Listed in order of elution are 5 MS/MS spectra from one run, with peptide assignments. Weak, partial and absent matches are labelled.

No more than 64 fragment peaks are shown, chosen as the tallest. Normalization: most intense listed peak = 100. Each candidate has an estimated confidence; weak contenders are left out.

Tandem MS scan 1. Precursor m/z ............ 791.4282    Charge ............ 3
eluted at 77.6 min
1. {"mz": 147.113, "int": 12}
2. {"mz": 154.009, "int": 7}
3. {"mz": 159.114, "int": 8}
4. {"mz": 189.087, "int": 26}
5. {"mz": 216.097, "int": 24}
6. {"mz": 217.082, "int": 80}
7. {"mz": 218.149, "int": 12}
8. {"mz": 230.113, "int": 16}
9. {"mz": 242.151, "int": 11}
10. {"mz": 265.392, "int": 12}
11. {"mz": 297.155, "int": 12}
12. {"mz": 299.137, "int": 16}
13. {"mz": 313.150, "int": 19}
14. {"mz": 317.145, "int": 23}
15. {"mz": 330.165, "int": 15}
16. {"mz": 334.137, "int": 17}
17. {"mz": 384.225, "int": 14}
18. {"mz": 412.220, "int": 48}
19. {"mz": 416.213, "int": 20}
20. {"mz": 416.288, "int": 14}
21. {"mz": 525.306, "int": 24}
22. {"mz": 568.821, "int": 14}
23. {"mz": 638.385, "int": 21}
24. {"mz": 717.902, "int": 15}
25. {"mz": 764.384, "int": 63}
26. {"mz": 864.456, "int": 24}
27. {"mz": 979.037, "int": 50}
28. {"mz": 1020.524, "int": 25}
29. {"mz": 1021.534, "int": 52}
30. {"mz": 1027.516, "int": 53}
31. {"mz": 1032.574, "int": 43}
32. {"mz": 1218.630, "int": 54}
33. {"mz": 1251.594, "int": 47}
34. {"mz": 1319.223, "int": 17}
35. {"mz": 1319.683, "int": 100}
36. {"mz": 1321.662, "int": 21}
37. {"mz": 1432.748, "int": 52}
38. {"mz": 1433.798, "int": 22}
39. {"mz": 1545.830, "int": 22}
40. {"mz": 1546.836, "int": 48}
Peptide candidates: {"VSQTPTNVLITGESGTGK[Carbamidomethyl]EVVAK": "outside chance"}
Identified fragments:
1. {"mz": 147.113, "int": 12} [y1]
2. {"mz": 154.009, "int": 7} [?]
3. {"mz": 159.114, "int": 8} [y3^2]
4. {"mz": 189.087, "int": 26} [?]
5. {"mz": 216.097, "int": 24} [int GTG]
6. {"mz": 217.082, "int": 80} [?]
7. {"mz": 218.149, "int": 12} [y2]
8. {"mz": 230.113, "int": 16} [?]
9. {"mz": 242.151, "int": 11} [?]
10. {"mz": 265.392, "int": 12} [?]
11. {"mz": 297.155, "int": 12} [b3-H2O]
12. {"mz": 299.137, "int": 16} [int SQT-H2O]
13. {"mz": 313.150, "int": 19} [int PTN]
14. {"mz": 317.145, "int": 23} [int SQT]
15. {"mz": 330.165, "int": 15} [?]
16. {"mz": 334.137, "int": 17} [?]
17. {"mz": 384.225, "int": 14} [?]
18. {"mz": 412.220, "int": 48} [int PTNV]
19. {"mz": 416.213, "int": 20} [b4]
20. {"mz": 416.288, "int": 14} [y4]
21. {"mz": 525.306, "int": 24} [int PTNVL]
22. {"mz": 568.821, "int": 14} [?]
23. {"mz": 638.385, "int": 21} [int PTNVLI]
24. {"mz": 717.902, "int": 15} [?]
25. {"mz": 764.384, "int": 63} [?]
26. {"mz": 864.456, "int": 24} [?]
27. {"mz": 979.037, "int": 50} [y19^2]
28. {"mz": 1020.524, "int": 25} [?]
29. {"mz": 1021.534, "int": 52} [?]
30. {"mz": 1027.516, "int": 53} [?]
31. {"mz": 1032.574, "int": 43} [y10]
32. {"mz": 1218.630, "int": 54} [y12]
33. {"mz": 1251.594, "int": 47} [?]
34. {"mz": 1319.223, "int": 17} [?]
35. {"mz": 1319.683, "int": 100} [y13]
36. {"mz": 1321.662, "int": 21} [?]
37. {"mz": 1432.748, "int": 52} [y14]
38. {"mz": 1433.798, "int": 22} [?]
39. {"mz": 1545.830, "int": 22} [y15]
40. {"mz": 1546.836, "int": 48} [?]

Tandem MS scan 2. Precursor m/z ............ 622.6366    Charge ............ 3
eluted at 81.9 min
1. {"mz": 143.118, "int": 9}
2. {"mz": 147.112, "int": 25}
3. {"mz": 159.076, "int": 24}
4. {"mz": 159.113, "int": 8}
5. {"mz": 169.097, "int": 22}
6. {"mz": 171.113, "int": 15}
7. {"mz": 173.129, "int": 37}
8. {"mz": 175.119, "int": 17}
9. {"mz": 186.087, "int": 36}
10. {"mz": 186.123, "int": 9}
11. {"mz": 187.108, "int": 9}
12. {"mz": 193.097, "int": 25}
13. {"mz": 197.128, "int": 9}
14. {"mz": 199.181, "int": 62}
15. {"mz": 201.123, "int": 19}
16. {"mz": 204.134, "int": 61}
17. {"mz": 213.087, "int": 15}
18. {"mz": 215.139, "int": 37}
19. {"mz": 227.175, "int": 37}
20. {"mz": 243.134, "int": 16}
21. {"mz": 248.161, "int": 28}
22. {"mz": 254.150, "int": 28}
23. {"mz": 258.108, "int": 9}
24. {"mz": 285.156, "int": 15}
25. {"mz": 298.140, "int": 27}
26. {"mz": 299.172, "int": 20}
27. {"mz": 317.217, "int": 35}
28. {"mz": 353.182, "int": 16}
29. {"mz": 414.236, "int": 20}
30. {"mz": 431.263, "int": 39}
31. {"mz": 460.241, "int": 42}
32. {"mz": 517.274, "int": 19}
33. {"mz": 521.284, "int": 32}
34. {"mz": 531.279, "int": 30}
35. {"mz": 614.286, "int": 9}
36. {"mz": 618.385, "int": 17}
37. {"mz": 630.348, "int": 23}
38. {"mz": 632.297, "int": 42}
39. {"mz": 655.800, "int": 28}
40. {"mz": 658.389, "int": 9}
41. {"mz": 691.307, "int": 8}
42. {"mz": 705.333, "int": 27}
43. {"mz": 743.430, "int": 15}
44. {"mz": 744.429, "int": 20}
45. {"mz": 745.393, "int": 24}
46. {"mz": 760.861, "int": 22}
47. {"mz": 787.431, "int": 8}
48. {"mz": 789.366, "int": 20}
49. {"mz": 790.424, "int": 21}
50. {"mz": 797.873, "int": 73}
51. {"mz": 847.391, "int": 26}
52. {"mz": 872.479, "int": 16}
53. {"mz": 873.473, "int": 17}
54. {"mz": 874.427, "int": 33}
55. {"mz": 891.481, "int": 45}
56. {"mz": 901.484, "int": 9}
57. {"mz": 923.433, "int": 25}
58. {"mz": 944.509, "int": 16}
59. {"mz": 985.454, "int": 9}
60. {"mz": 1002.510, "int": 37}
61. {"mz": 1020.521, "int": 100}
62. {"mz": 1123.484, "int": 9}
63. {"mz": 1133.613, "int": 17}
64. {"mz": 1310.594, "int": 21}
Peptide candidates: {"ASIGQVGNTDNENINLGK plus a sodium ion in place of a proton (+21.982 Da), site not determined": "probable"}
Protein: Large ribosomal subunit protein uL2 (rplB, Q6MJ17); Residues: 190-207
Identified fragments:
1. {"mz": 143.118, "int": 9} [?]
2. {"mz": 147.112, "int": 25} [y1]
3. {"mz": 159.076, "int": 24} [b2]
4. {"mz": 159.113, "int": 8} [y3^2]
5. {"mz": 169.097, "int": 22} [?]
6. {"mz": 171.113, "int": 15} [?]
7. {"mz": 173.129, "int": 37} [?]
8. {"mz": 175.119, "int": 17} [?]
9. {"mz": 186.087, "int": 36} [?]
10. {"mz": 186.123, "int": 9} [y2-H2O]
11. {"mz": 187.108, "int": 9} [y2-NH3]
12. {"mz": 193.097, "int": 25} [?]
13. {"mz": 197.128, "int": 9} [?]
14. {"mz": 199.181, "int": 62} [?]
15. {"mz": 201.123, "int": 19} [?]
16. {"mz": 204.134, "int": 61} [y2]
17. {"mz": 213.087, "int": 15} [?]
18. {"mz": 215.139, "int": 37} [?]
19. {"mz": 227.175, "int": 37} [?]
20. {"mz": 243.134, "int": 16} [?]
21. {"mz": 248.161, "int": 28} [?]
22. {"mz": 254.150, "int": 28} [b3-H2O]
23. {"mz": 258.108, "int": 9} [?]
24. {"mz": 285.156, "int": 15} [int GQV]
25. {"mz": 298.140, "int": 27} [?]
26. {"mz": 299.172, "int": 20} [int IGQ]
27. {"mz": 317.217, "int": 35} [y3]
28. {"mz": 353.182, "int": 16} [?]
29. {"mz": 414.236, "int": 20} [y4-NH3]
30. {"mz": 431.263, "int": 39} [y4]
31. {"mz": 460.241, "int": 42} [?]
32. {"mz": 517.274, "int": 19} [?]
33. {"mz": 521.284, "int": 32} [?]
34. {"mz": 531.279, "int": 30} [?]
35. {"mz": 614.286, "int": 9} [?]
36. {"mz": 618.385, "int": 17} [?]
37. {"mz": 630.348, "int": 23} [?]
38. {"mz": 632.297, "int": 42} [?]
39. {"mz": 655.800, "int": 28} [y12^2]
40. {"mz": 658.389, "int": 9} [y6]
41. {"mz": 691.307, "int": 8} [?]
42. {"mz": 705.333, "int": 27} [y13^2]
43. {"mz": 743.430, "int": 15} [?]
44. {"mz": 744.429, "int": 20} [?]
45. {"mz": 745.393, "int": 24} [?]
46. {"mz": 760.861, "int": 22} [?]
47. {"mz": 787.431, "int": 8} [y7]
48. {"mz": 789.366, "int": 20} [y15-NH3^2]
49. {"mz": 790.424, "int": 21} [?]
50. {"mz": 797.873, "int": 73} [y15^2]
51. {"mz": 847.391, "int": 26} [?]
52. {"mz": 872.479, "int": 16} [?]
53. {"mz": 873.473, "int": 17} [?]
54. {"mz": 874.427, "int": 33} [?]
55. {"mz": 891.481, "int": 45} [?]
56. {"mz": 901.484, "int": 9} [?]
57. {"mz": 923.433, "int": 25} [?]
58. {"mz": 944.509, "int": 16} [?]
59. {"mz": 985.454, "int": 9} [?]
60. {"mz": 1002.510, "int": 37} [?]
61. {"mz": 1020.521, "int": 100} [?]
62. {"mz": 1123.484, "int": 9} [?]
63. {"mz": 1133.613, "int": 17} [?]
64. {"mz": 1310.594, "int": 21} [y12]

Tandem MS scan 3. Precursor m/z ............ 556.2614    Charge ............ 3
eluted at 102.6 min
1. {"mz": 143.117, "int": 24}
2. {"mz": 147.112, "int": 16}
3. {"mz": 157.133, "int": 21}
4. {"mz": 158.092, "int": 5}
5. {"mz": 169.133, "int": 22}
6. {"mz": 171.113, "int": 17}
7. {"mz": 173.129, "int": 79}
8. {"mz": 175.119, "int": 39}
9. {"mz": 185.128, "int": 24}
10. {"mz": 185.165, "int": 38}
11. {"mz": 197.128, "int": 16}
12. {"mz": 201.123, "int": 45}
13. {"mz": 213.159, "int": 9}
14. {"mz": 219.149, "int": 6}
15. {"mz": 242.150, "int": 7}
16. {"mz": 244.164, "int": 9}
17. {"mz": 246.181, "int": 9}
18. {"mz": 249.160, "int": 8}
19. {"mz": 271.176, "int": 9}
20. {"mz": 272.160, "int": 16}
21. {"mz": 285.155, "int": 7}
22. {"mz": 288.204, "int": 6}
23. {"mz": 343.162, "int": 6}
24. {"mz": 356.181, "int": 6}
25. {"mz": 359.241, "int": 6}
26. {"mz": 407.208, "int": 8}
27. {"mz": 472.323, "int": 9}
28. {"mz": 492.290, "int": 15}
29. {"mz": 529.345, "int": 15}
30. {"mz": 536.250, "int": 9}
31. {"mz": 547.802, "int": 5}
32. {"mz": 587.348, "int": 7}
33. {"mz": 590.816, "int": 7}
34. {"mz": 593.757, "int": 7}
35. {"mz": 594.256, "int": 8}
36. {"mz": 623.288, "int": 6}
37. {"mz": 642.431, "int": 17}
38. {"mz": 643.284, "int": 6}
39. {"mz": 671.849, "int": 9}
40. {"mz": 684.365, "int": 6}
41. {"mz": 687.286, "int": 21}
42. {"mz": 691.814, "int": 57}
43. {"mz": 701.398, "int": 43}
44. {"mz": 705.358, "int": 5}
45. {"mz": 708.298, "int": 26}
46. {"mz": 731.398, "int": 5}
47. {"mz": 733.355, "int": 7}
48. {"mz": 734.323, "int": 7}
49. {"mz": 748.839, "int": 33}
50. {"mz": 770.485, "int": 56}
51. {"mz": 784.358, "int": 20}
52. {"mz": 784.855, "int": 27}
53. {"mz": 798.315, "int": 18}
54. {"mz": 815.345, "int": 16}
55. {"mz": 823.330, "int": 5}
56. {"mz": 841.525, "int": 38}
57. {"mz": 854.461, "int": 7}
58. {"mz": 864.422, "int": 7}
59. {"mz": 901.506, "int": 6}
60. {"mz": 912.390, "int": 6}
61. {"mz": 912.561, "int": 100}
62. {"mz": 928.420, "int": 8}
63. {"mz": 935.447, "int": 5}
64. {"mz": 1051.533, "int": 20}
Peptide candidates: {"VANPVVELDGDEMTR and a sodium ion in place of a proton (+21.982 Da), position not fixed by the fragments": "probable"}
Identified fragments:
1. {"mz": 143.117, "int": 24} [a2]
2. {"mz": 147.112, "int": 16} [?]
3. {"mz": 157.133, "int": 21} [?]
4. {"mz": 158.092, "int": 5} [y1-NH3]
5. {"mz": 169.133, "int": 22} [?]
6. {"mz": 171.113, "int": 17} [b2]
7. {"mz": 173.129, "int": 79} [?]
8. {"mz": 175.119, "int": 39} [y1]
9. {"mz": 185.128, "int": 24} [?]
10. {"mz": 185.165, "int": 38} [?]
11. {"mz": 197.128, "int": 16} [?]
12. {"mz": 201.123, "int": 45} [?]
13. {"mz": 213.159, "int": 9} [?]
14. {"mz": 219.149, "int": 6} [?]
15. {"mz": 242.150, "int": 7} [?]
16. {"mz": 244.164, "int": 9} [?]
17. {"mz": 246.181, "int": 9} [?]
18. {"mz": 249.160, "int": 8} [?]
19. {"mz": 271.176, "int": 9} [?]
20. {"mz": 272.160, "int": 16} [?]
21. {"mz": 285.155, "int": 7} [b3]
22. {"mz": 288.204, "int": 6} [?]
23. {"mz": 343.162, "int": 6} [?]
24. {"mz": 356.181, "int": 6} [?]
25. {"mz": 359.241, "int": 6} [?]
26. {"mz": 407.208, "int": 8} [y3]
27. {"mz": 472.323, "int": 9} [?]
28. {"mz": 492.290, "int": 15} [?]
29. {"mz": 529.345, "int": 15} [?]
30. {"mz": 536.250, "int": 9} [y4]
31. {"mz": 547.802, "int": 5} [?]
32. {"mz": 587.348, "int": 7} [?]
33. {"mz": 590.816, "int": 7} [?]
34. {"mz": 593.757, "int": 7} [y10^2]
35. {"mz": 594.256, "int": 8} [y10^2 M+1]
36. {"mz": 623.288, "int": 6} [?]
37. {"mz": 642.431, "int": 17} [?]
38. {"mz": 643.284, "int": 6} [y11^2]
39. {"mz": 671.849, "int": 9} [?]
40. {"mz": 684.365, "int": 6} [?]
41. {"mz": 687.286, "int": 21} [?]
42. {"mz": 691.814, "int": 57} [y12^2]
43. {"mz": 701.398, "int": 43} [?]
44. {"mz": 705.358, "int": 5} [?]
45. {"mz": 708.298, "int": 26} [y6]
46. {"mz": 731.398, "int": 5} [?]
47. {"mz": 733.355, "int": 7} [?]
48. {"mz": 734.323, "int": 7} [?]
49. {"mz": 748.839, "int": 33} [y13^2]
50. {"mz": 770.485, "int": 56} [?]
51. {"mz": 784.358, "int": 20} [y14^2]
52. {"mz": 784.855, "int": 27} [y14^2 M+1]
53. {"mz": 798.315, "int": 18} [?]
54. {"mz": 815.345, "int": 16} [?]
55. {"mz": 823.330, "int": 5} [y7]
56. {"mz": 841.525, "int": 38} [?]
57. {"mz": 854.461, "int": 7} [?]
58. {"mz": 864.422, "int": 7} [?]
59. {"mz": 901.506, "int": 6} [?]
60. {"mz": 912.390, "int": 6} [?]
61. {"mz": 912.561, "int": 100} [?]
62. {"mz": 928.420, "int": 8} [?]
63. {"mz": 935.447, "int": 5} [?]
64. {"mz": 1051.533, "int": 20} [?]

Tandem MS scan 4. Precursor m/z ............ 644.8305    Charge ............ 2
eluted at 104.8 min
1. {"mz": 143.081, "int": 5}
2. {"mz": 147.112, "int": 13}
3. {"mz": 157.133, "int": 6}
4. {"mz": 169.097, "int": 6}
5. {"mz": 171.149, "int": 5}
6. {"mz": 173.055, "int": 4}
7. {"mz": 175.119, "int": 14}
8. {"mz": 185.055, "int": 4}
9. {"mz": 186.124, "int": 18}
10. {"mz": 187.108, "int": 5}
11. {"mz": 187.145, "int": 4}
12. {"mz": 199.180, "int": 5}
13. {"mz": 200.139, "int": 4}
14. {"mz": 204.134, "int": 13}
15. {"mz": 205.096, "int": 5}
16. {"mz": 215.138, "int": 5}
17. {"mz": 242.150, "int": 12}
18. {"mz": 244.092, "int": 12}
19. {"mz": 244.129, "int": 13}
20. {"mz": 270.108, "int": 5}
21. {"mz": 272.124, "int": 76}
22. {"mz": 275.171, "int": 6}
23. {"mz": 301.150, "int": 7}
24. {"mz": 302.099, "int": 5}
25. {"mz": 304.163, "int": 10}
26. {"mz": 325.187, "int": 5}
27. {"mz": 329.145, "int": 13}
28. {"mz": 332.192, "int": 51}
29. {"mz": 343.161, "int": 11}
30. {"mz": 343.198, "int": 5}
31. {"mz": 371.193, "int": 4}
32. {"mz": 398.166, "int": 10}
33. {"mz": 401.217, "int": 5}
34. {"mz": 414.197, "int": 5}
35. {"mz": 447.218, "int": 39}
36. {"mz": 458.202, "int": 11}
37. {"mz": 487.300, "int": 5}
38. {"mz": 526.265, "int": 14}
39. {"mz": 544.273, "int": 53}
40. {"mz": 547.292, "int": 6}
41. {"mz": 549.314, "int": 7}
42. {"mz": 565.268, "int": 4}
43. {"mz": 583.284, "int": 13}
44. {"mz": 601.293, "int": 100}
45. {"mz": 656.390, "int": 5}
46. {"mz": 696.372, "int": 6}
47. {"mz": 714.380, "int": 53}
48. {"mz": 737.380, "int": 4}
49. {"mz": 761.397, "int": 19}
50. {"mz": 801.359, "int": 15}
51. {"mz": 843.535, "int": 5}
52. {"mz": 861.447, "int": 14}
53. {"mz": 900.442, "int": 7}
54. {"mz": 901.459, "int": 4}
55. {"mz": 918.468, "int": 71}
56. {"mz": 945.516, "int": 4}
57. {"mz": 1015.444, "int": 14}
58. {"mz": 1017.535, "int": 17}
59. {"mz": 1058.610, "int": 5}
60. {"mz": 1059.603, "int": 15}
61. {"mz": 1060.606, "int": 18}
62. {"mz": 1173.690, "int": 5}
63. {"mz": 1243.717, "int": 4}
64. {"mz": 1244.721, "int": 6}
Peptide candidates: {"GDVVGFLGPN[Deamidated]GAGK": "secure"}
PTMs: deamidation on N10; Formula: C57H89N15O19; Calculated monoisotopic mass: 1287.6459 Da; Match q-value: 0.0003
Identified fragments:
1. {"mz": 143.081, "int": 5} [?]
2. {"mz": 147.112, "int": 13} [y1]
3. {"mz": 157.133, "int": 6} [?]
4. {"mz": 169.097, "int": 6} [?]
5. {"mz": 171.149, "int": 5} [?]
6. {"mz": 173.055, "int": 4} [b2]
7. {"mz": 175.119, "int": 14} [?]
8. {"mz": 185.055, "int": 4} [?]
9. {"mz": 186.124, "int": 18} [y2-H2O]
10. {"mz": 187.108, "int": 5} [y2-NH3]
11. {"mz": 187.145, "int": 4} [?]
12. {"mz": 199.180, "int": 5} [?]
13. {"mz": 200.139, "int": 4} [?]
14. {"mz": 204.134, "int": 13} [y2]
15. {"mz": 205.096, "int": 5} [int GF]
16. {"mz": 215.138, "int": 5} [?]
17. {"mz": 242.150, "int": 12} [?]
18. {"mz": 244.092, "int": 12} [int N[Deamidated]GA]
19. {"mz": 244.129, "int": 13} [a3]
20. {"mz": 270.108, "int": 5} [int GPN[Deamidated]]
21. {"mz": 272.124, "int": 76} [b3]
22. {"mz": 275.171, "int": 6} [y3]
23. {"mz": 301.150, "int": 7} [y7^2]
24. {"mz": 302.099, "int": 5} [?]
25. {"mz": 304.163, "int": 10} [int VGF]
26. {"mz": 325.187, "int": 5} [?]
27. {"mz": 329.145, "int": 13} [?]
28. {"mz": 332.192, "int": 51} [y4]
29. {"mz": 343.161, "int": 11} [?]
30. {"mz": 343.198, "int": 5} [a4]
31. {"mz": 371.193, "int": 4} [b4]
32. {"mz": 398.166, "int": 10} [int PN[Deamidated]GAG]
33. {"mz": 401.217, "int": 5} [?]
34. {"mz": 414.197, "int": 5} [?]
35. {"mz": 447.218, "int": 39} [y5]
36. {"mz": 458.202, "int": 11} [?]
37. {"mz": 487.300, "int": 5} [?]
38. {"mz": 526.265, "int": 14} [?]
39. {"mz": 544.273, "int": 53} [y6]
40. {"mz": 547.292, "int": 6} [?]
41. {"mz": 549.314, "int": 7} [?]
42. {"mz": 565.268, "int": 4} [?]
43. {"mz": 583.284, "int": 13} [?]
44. {"mz": 601.293, "int": 100} [y7]
45. {"mz": 656.390, "int": 5} [?]
46. {"mz": 696.372, "int": 6} [?]
47. {"mz": 714.380, "int": 53} [y8]
48. {"mz": 737.380, "int": 4} [?]
49. {"mz": 761.397, "int": 19} [?]
50. {"mz": 801.359, "int": 15} [?]
51. {"mz": 843.535, "int": 5} [?]
52. {"mz": 861.447, "int": 14} [y9]
53. {"mz": 900.442, "int": 7} [?]
54. {"mz": 901.459, "int": 4} [?]
55. {"mz": 918.468, "int": 71} [y10]
56. {"mz": 945.516, "int": 4} [?]
57. {"mz": 1015.444, "int": 14} [?]
58. {"mz": 1017.535, "int": 17} [y11]
59. {"mz": 1058.610, "int": 5} [?]
60. {"mz": 1059.603, "int": 15} [?]
61. {"mz": 1060.606, "int": 18} [?]
62. {"mz": 1173.690, "int": 5} [?]
63. {"mz": 1243.717, "int": 4} [?]
64. {"mz": 1244.721, "int": 6} [?]

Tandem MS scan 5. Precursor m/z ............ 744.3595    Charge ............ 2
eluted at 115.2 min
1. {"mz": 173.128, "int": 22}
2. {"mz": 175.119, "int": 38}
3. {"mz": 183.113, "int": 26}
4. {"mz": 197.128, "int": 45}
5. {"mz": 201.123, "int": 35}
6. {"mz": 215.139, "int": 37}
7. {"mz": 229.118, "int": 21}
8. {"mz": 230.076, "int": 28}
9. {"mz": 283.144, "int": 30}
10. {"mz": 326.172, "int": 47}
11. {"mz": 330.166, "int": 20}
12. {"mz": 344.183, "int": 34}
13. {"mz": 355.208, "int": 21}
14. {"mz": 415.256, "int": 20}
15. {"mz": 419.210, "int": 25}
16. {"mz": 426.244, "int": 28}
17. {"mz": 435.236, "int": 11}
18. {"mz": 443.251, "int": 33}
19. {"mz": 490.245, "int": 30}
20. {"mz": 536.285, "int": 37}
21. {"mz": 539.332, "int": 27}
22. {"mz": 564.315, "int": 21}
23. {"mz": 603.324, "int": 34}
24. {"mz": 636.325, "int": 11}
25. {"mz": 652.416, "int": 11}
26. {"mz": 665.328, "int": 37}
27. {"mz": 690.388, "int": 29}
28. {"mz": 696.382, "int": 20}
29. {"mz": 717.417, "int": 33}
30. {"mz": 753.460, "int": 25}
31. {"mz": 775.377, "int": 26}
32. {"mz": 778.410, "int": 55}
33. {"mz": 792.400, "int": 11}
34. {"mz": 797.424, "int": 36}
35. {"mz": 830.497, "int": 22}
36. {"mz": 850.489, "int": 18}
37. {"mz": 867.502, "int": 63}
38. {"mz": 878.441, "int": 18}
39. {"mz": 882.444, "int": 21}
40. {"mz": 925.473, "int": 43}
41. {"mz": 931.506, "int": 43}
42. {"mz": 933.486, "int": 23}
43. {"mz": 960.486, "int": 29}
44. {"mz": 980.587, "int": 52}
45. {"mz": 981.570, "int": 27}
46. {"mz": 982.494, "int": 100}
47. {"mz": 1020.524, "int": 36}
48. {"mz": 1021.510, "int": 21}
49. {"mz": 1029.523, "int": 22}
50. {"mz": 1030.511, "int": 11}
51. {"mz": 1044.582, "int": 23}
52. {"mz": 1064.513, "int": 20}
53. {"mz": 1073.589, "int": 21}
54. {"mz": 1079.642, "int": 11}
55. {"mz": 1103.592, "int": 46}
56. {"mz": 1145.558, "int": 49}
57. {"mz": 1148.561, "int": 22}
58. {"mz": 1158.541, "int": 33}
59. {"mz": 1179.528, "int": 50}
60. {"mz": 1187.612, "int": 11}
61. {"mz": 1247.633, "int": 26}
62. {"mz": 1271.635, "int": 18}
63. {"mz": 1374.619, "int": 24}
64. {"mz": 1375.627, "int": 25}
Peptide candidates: {"IN[Deamidated]NYGFIETPYR": "secure"}
PTMs: deamidation on N2; Formula: C69H98N16O21; Calculated monoisotopic mass: 1486.7092 Da; Protein: DNA-directed RNA polymerase subunit beta (rpoB, Q6MJ09); Residues: 604-615
Identified fragments:
1. {"mz": 173.128, "int": 22} [?]
2. {"mz": 175.119, "int": 38} [y1]
3. {"mz": 183.113, "int": 26} [?]
4. {"mz": 197.128, "int": 45} [?]
5. {"mz": 201.123, "int": 35} [a2]
6. {"mz": 215.139, "int": 37} [?]
7. {"mz": 229.118, "int": 21} [b2]
8. {"mz": 230.076, "int": 28} [?]
9. {"mz": 283.144, "int": 30} [?]
10. {"mz": 326.172, "int": 47} [int IET-H2O]
11. {"mz": 330.166, "int": 20} [?]
12. {"mz": 344.183, "int": 34} [int IET]
13. {"mz": 355.208, "int": 21} [?]
14. {"mz": 415.256, "int": 20} [?]
15. {"mz": 419.210, "int": 25} [?]
16. {"mz": 426.244, "int": 28} [?]
17. {"mz": 435.236, "int": 11} [y3]
18. {"mz": 443.251, "int": 33} [?]
19. {"mz": 490.245, "int": 30} [?]
20. {"mz": 536.285, "int": 37} [y4]
21. {"mz": 539.332, "int": 27} [?]
22. {"mz": 564.315, "int": 21} [?]
23. {"mz": 603.324, "int": 34} [?]
24. {"mz": 636.325, "int": 11} [?]
25. {"mz": 652.416, "int": 11} [?]
26. {"mz": 665.328, "int": 37} [y5]
27. {"mz": 690.388, "int": 29} [?]
28. {"mz": 696.382, "int": 20} [?]
29. {"mz": 717.417, "int": 33} [?]
30. {"mz": 753.460, "int": 25} [?]
31. {"mz": 775.377, "int": 26} [?]
32. {"mz": 778.410, "int": 55} [y6]
33. {"mz": 792.400, "int": 11} [?]
34. {"mz": 797.424, "int": 36} [?]
35. {"mz": 830.497, "int": 22} [?]
36. {"mz": 850.489, "int": 18} [?]
37. {"mz": 867.502, "int": 63} [?]
38. {"mz": 878.441, "int": 18} [?]
39. {"mz": 882.444, "int": 21} [?]
40. {"mz": 925.473, "int": 43} [y7]
41. {"mz": 931.506, "int": 43} [?]
42. {"mz": 933.486, "int": 23} [?]
43. {"mz": 960.486, "int": 29} [?]
44. {"mz": 980.587, "int": 52} [?]
45. {"mz": 981.570, "int": 27} [?]
46. {"mz": 982.494, "int": 100} [y8]
47. {"mz": 1020.524, "int": 36} [?]
48. {"mz": 1021.510, "int": 21} [?]
49. {"mz": 1029.523, "int": 22} [?]
50. {"mz": 1030.511, "int": 11} [?]
51. {"mz": 1044.582, "int": 23} [?]
52. {"mz": 1064.513, "int": 20} [?]
53. {"mz": 1073.589, "int": 21} [?]
54. {"mz": 1079.642, "int": 11} [?]
55. {"mz": 1103.592, "int": 46} [?]
56. {"mz": 1145.558, "int": 49} [y9]
57. {"mz": 1148.561, "int": 22} [?]
58. {"mz": 1158.541, "int": 33} [?]
59. {"mz": 1179.528, "int": 50} [?]
60. {"mz": 1187.612, "int": 11} [?]
61. {"mz": 1247.633, "int": 26} [?]
62. {"mz": 1271.635, "int": 18} [?]
63. {"mz": 1374.619, "int": 24} [y11]
64. {"mz": 1375.627, "int": 25} [y11 M+1]

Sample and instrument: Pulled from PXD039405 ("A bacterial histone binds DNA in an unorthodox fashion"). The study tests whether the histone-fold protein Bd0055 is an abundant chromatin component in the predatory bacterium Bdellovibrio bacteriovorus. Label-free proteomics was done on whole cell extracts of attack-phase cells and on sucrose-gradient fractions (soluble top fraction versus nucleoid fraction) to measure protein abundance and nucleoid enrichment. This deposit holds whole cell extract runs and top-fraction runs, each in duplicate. Experimental condition: organism: Bdellovibrio bacteriovorus; material: cells; extract: whole cell extract; method: Q Exactive, HCD, 120 min gradient. enzyme=trypsin. Fragmented using HCD.